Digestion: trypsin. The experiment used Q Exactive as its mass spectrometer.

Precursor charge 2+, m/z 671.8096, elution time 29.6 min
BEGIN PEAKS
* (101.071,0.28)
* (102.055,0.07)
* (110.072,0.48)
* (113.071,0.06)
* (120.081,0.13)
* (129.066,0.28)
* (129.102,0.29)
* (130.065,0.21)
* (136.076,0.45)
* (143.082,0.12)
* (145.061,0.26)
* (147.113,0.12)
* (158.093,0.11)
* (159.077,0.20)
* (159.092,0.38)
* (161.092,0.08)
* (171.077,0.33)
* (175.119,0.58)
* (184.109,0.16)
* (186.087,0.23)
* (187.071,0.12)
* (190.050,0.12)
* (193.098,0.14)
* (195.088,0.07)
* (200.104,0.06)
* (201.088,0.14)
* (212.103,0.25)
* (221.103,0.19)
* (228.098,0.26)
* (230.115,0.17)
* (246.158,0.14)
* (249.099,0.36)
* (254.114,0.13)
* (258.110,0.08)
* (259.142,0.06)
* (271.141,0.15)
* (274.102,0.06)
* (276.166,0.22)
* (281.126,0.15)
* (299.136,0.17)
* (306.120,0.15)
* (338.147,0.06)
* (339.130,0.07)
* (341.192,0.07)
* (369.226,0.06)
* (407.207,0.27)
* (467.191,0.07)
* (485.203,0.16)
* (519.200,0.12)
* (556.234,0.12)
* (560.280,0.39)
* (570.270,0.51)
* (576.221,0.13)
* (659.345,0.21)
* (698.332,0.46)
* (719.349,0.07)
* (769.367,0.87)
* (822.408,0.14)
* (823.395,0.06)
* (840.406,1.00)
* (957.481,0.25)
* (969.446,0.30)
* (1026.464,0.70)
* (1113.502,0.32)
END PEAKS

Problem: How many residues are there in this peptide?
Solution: 13 amino acid residues.

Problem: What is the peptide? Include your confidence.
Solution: AGTSGEAAQYMTR
Confidence: 99%

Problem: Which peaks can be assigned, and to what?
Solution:
a2	101.071
imm(E)	102.055
b2	129.066
imm(Y)	136.076
internal AA	143.082
internal SG	145.061
y1-NH3	158.093
internal GT	159.077
y1	175.119
internal GE	187.071
internal AQ	200.104
internal EA	201.088
b3-H2O	212.103
b3	230.115
internal GEA	258.110
y2-NH3	259.142
internal AAQ	271.141
internal SGE	274.102
y2	276.166
b4-H2O	299.136
y3	407.207
b6-H2O	485.203
b7-H2O	556.234
y4	570.270
y5	698.332
y6	769.367
y7	840.406
y8	969.446
y9	1026.464
y10	1113.502